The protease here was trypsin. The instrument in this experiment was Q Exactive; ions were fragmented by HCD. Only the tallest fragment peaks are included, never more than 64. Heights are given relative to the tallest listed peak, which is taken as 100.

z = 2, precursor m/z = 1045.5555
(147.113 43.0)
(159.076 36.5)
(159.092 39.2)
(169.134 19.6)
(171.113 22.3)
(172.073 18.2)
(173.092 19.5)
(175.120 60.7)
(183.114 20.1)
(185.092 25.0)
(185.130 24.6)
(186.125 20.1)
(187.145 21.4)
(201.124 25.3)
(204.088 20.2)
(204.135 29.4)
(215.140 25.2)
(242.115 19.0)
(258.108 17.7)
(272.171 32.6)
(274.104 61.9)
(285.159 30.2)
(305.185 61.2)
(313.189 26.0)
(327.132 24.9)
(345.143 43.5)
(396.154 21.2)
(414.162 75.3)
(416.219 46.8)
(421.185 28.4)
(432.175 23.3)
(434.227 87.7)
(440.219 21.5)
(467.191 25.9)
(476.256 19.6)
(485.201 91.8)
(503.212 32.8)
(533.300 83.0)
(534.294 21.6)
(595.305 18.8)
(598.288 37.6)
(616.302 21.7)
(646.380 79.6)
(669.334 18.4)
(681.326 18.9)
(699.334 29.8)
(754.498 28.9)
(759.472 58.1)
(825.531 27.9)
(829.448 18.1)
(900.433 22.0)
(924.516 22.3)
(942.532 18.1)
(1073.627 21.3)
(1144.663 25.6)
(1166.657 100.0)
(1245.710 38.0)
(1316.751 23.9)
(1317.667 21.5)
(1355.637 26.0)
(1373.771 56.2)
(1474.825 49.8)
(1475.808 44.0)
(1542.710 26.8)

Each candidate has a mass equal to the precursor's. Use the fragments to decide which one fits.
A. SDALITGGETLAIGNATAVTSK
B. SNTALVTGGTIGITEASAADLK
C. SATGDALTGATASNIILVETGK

C; SATGDALTGATASNIILVETGK.

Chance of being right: 0.99
Peak annotations: 147.113 (y1) | 159.076 (b2) | 173.092 (int AT) | 185.130 (int AL) | 186.125 (y2-H2O) | 187.145 (int LT-CO) | 204.135 (y2) | 215.140 (int LT) | 242.115 (b3-H2O) | 274.104 (int TGD) | 305.185 (y3) | 345.143 (int ATGD) | 414.162 (b5-H2O) | 416.219 (y4-H2O) | 432.175 (b5) | 434.227 (y4) | 485.201 (b6-H2O) | 503.212 (b6) | 533.300 (y5) | 598.288 (b7-H2O) | 616.302 (b7) | 646.380 (y6) | 699.334 (b8-H2O) | 759.472 (y7) | 1073.627 (y10) | 1144.663 (y11) | 1245.710 (y12) | 1316.751 (y13) | 1373.771 (y14) | 1474.825 (y15)